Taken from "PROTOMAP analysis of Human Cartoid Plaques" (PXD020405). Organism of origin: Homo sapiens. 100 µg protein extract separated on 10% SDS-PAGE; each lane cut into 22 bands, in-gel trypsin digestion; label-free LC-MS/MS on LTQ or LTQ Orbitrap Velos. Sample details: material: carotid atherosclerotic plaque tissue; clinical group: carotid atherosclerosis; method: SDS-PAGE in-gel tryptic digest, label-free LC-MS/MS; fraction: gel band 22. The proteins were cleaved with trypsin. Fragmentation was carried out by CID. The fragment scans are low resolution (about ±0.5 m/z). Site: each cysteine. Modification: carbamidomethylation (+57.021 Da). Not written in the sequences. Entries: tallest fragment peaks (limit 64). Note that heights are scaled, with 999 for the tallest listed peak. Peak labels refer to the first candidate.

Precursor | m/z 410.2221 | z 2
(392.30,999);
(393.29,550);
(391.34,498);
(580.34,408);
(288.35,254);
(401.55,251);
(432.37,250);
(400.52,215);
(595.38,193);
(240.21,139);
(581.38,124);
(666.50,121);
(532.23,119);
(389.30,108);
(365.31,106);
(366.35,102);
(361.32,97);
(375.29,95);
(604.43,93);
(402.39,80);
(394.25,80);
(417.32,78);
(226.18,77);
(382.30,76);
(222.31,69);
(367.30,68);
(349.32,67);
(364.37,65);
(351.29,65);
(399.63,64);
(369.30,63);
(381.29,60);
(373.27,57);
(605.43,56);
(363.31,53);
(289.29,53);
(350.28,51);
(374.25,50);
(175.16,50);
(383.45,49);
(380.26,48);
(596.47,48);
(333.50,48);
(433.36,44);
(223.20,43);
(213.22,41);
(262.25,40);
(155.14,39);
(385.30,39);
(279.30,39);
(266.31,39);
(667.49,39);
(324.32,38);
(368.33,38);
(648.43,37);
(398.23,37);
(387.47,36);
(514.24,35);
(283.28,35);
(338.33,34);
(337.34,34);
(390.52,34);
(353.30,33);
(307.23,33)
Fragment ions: y1 = 175.16 | y2 or b3 = 288.35 | b5 or y4 = 532.23
Candidates, best first:
  EGTLMIR - 0.25
  SSLM[Oxidation]PLR - 0.05
  SPTM[Oxidation]VLR - 0.05
  other - 0.65
Neutral mass: 818.430 Da